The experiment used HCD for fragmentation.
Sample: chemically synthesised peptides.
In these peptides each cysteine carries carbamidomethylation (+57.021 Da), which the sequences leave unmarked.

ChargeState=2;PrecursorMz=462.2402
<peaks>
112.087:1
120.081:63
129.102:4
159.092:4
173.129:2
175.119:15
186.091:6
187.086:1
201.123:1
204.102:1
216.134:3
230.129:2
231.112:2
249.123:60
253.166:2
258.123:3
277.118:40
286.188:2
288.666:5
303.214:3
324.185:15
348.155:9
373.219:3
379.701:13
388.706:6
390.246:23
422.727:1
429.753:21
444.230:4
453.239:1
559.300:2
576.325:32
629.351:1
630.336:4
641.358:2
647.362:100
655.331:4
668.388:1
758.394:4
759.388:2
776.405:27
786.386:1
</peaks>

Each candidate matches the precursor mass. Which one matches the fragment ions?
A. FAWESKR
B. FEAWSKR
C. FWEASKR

Selected: B, FEAWSKR. In terms of matched b and y ions, the counts are 5 for A, 11 for B and 5 for C.

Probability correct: 99%
Fragment ions: [(647.362, "y5"), (120.081, "immonium F"), (249.123, "a2"), (277.118, "b2"), (576.325, "y4"), (776.405, "y6"), (390.246, "y3"), (175.119, "y1"), (324.185, "y5²⁺"), (379.701, "y6-H2O²⁺"), (348.155, "b3"), (388.706, "y6²⁺"), (288.666, "y4²⁺"), (630.336, "y5-NH3"), (159.092, "immonium W"), (758.394, "y6-H2O"), (373.219, "y3-NH3"), (303.214, "y2"), (258.123, "internal AW"), (216.134, "internal SK"), (230.129, "internal AW-CO"), (559.300, "y4-NH3"), (286.188, "y2-NH3"), (453.239, "p-H2O²⁺"), (629.351, "y5-H2O"), (112.087, "immonium R-NH3")]